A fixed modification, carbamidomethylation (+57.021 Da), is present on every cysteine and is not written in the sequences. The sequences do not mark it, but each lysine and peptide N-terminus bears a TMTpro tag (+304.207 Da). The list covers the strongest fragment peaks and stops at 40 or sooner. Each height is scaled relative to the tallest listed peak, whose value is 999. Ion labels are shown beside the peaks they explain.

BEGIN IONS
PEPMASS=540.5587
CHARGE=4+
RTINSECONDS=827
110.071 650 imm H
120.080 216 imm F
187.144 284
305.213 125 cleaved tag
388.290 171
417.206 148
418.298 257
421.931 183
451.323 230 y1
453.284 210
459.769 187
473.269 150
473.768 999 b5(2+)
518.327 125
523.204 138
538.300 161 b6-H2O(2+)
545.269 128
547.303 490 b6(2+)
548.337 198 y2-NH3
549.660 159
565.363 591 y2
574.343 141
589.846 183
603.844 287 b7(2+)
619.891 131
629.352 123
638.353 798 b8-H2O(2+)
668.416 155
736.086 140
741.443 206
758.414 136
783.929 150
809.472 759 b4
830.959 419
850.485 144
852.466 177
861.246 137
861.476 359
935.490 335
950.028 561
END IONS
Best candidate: YLLDHFLSMGINK (near certain)
Mods: only the fixed ones
Formula: C88[13C]14H161N19[15N]4O25S
Cleavages seen: 6 of 12
Protein's organism: Homo sapiens
Measured neutral mass: 2158.206 Da

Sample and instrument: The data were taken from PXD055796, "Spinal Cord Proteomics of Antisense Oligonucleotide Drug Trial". The sample analysed here came from Homo sapiens. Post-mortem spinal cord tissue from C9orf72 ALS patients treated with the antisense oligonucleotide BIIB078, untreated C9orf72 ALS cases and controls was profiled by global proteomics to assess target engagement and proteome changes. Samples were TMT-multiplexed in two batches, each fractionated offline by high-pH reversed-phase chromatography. The protease used was trypsin. Recorded with HCD fragmentation (instrument: Orbitrap Astral).